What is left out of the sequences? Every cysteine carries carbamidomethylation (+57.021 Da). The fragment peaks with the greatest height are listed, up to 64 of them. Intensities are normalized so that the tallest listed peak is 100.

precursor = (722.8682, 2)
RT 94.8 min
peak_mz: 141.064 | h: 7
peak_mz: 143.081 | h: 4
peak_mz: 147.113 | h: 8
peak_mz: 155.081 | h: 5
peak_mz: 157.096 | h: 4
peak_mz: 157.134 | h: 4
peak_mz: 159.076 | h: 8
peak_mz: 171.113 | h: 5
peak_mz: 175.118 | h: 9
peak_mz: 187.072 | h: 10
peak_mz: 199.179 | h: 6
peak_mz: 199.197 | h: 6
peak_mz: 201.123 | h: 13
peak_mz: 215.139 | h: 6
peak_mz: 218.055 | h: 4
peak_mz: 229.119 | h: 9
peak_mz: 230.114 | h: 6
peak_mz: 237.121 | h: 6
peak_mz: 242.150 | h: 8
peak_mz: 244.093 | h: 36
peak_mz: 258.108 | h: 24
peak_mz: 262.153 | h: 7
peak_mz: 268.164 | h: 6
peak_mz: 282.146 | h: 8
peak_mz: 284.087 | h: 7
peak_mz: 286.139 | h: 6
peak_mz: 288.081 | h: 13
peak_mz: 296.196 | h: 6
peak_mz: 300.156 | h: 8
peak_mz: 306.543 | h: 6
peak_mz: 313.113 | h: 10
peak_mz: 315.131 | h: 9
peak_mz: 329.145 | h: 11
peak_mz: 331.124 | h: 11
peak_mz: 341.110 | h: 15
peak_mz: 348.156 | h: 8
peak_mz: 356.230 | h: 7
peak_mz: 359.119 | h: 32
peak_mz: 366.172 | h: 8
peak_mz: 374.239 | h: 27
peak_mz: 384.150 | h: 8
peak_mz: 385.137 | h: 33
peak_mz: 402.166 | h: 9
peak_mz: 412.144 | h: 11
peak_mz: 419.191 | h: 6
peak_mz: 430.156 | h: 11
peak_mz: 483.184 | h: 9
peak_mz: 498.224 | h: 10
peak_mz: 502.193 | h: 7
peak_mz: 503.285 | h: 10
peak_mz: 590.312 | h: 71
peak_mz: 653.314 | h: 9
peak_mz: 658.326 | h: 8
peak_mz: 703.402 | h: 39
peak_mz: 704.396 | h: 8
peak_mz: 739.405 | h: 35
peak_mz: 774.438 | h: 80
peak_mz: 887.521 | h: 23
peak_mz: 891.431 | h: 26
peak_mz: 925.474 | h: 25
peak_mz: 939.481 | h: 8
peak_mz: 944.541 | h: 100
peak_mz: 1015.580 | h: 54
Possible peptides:
  AGDDAAGLAISENLK (0.99)
Calculated mass: 1443.7205 Da | Matched intensity: 64% | Bonds covered: 11 of 14 | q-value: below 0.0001
Identified fragments: y1 (147.113) | y3 (374.239) | y4 (503.285) | y5 (590.312) | y6 (703.402) | y7 (774.438) | y8 (887.521) | y9 (944.541) | y10 (1015.580) | b3 (244.093) | b4 (359.119) | b5 (430.156) | y3-H2O (356.230) | b4-H2O (341.110) | b5-H2O (412.144) | b6-H2O (483.184) | a4 (331.124) | int AA (143.081) | int DA-CO (159.076) | int GL (171.113) | int DA (187.072) | int IS (201.123) | int AGL (242.150) | int DAA (258.108) | int GDD (288.081) | int DAAG (315.131)

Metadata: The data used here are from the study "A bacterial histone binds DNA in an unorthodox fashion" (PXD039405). Proteins were subjected to digestion with trypsin. How were the ions fragmented? By HCD.